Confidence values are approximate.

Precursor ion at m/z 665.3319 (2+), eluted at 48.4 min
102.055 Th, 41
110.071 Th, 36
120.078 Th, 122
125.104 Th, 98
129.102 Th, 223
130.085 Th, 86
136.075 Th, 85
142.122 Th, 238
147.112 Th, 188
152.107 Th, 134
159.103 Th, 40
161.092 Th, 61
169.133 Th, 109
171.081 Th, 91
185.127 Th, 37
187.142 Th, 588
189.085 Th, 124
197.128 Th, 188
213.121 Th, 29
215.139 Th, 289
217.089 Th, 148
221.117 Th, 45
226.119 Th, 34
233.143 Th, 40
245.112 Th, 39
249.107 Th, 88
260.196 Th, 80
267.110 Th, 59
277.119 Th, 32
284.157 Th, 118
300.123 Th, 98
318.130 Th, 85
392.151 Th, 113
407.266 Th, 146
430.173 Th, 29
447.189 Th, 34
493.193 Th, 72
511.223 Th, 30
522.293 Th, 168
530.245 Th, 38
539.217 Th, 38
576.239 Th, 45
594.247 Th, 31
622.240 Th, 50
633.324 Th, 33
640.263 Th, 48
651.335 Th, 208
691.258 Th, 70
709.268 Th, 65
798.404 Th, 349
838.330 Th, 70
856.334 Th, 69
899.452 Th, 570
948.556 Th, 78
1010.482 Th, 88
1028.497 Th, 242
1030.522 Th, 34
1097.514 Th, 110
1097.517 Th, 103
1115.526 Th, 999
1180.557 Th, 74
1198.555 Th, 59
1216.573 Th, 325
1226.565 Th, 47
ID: LTSETFEDFIK
Assignment confidence: 99%
Runners-up: none close
Chemical formula: C61H92N12O21
Precursor error: -0.6 ppm
Share of listed intensity explained: 68%
Backbone bonds with an ion: 10 of 10
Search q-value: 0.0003
Observed mass: 1328.649 Da
Stretches of unproven order: none
Ions assigned:
102.055 Th, 41 E immonium
110.071 Th, 36 ?
120.078 Th, 122 ?
125.104 Th, 98 ?
129.102 Th, 223 y1-H2O
130.085 Th, 86 y1-NH3
136.075 Th, 85 ?
142.122 Th, 238 ?
147.112 Th, 188 y1
152.107 Th, 134 ?
159.103 Th, 40 ?
161.092 Th, 61 int TS-CO
169.133 Th, 109 ?
171.081 Th, 91 ?
185.127 Th, 37 ?
187.142 Th, 588 a2
189.085 Th, 124 int TS
197.128 Th, 188 b2-H2O
213.121 Th, 29 ?
215.139 Th, 289 b2
217.089 Th, 148 ?
221.117 Th, 45 ?
226.119 Th, 34 ?
233.143 Th, 40 ?
245.112 Th, 39 ?
249.107 Th, 88 ?
260.196 Th, 80 y2
267.110 Th, 59 ?
277.119 Th, 32 int FE
284.157 Th, 118 b3-H2O
300.123 Th, 98 ?
318.130 Th, 85 int TSE
392.151 Th, 113 ?
407.266 Th, 146 y3
430.173 Th, 29 ?
447.189 Th, 34 ?
493.193 Th, 72 int TFED
511.223 Th, 30 ?
522.293 Th, 168 y4
530.245 Th, 38 ?
539.217 Th, 38 int FEDF
576.239 Th, 45 ?
594.247 Th, 31 ?
622.240 Th, 50 ?
633.324 Th, 33 y5-H2O
640.263 Th, 48 ?
651.335 Th, 208 y5
691.258 Th, 70 ?
709.268 Th, 65 ?
798.404 Th, 349 y6
838.330 Th, 70 ?
856.334 Th, 69 ?
899.452 Th, 570 y7
948.556 Th, 78 ?
1010.482 Th, 88 y8-H2O
1028.497 Th, 242 y8
1030.522 Th, 34 ?
1097.514 Th, 110 y9-H2O
1097.517 Th, 103 ?
1115.526 Th, 999 y9
1180.557 Th, 74 ?
1198.555 Th, 59 y10-H2O
1216.573 Th, 325 y10
1226.565 Th, 47 ?

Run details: Digestion was done with trypsin.